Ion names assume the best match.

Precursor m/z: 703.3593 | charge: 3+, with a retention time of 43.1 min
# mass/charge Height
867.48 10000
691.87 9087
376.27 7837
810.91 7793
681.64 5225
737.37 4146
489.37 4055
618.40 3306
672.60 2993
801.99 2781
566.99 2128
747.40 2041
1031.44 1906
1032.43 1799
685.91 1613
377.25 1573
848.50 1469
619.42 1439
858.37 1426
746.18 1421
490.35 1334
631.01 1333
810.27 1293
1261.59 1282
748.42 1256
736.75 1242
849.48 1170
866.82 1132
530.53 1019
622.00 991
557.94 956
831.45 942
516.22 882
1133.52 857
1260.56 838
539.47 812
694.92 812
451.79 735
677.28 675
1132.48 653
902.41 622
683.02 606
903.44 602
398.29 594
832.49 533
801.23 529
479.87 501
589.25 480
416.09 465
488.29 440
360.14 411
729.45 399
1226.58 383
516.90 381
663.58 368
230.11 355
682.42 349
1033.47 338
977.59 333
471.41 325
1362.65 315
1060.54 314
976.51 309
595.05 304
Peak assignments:
y1: 376.27
y1 isotope: 377.25
b2: 398.29
b7++: 451.79
y2-H2O: 471.41
y2: 489.37
y2 isotope: 490.35
b8++: 516.22
y7-H2O++: 530.53
y7++: 539.47
b9-H2O++: 557.94
b9++: 566.99
y3: 618.40
y3 isotope: 619.42
b10-H2O++: 622.00
b10++ or y9-NH3++: 631.01
b11-H2O++: 672.60
b11++: 681.64
y10-H2O++: 694.92
y4-H2O: 729.45
b12-H2O++: 736.75
b12++: 746.18
y4: 747.40
y4 isotope: 748.42
b13++: 810.27
b6 or y5-NH3: 831.45
y5: 848.50
b14-H2O++ or b14-NH3++: 858.37
b14++: 866.82
b7: 902.41
y6: 976.51
b8: 1031.44
y7-NH3: 1060.54
b9: 1132.48
b10: 1260.56
Top candidate: (tmt)-PASGC(cam)EAETQTEELK(tmt) [near certain, 99%]
Modified residues: a TMT 6/10/11-plex tag on the N-terminus, carbamidomethylation on C5 and a TMT 6/10/11-plex tag on K15
Calculated mass: 2107.0509 Da
Cleavages seen: 9 of 14
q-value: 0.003
Observed mass: 2107.056 Da
Residues the ladder does not order: P1-A2, S3-A7

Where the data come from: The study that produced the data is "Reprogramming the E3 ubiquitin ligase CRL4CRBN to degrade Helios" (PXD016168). The sample derives from Homo sapiens. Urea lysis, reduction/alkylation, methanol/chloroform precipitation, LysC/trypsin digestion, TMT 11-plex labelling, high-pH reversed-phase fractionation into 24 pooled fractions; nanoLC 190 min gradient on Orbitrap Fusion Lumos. Conditions of this sample: run type: fraction series; strain: Jurkat; material: cells; health: T-cell acute lymphoblastic leukemia cell line; time: 4 hours; tmt channels: vehicle (DMSO) x3, ALV1 1 µM, ALV2 1 µM; fraction: 2. Proteolytic enzyme: trypsin. Precursors were fragmented using CID; instrument: Orbitrap Fusion Lumos. Expect fragment mass errors of up to 0.5 m/z.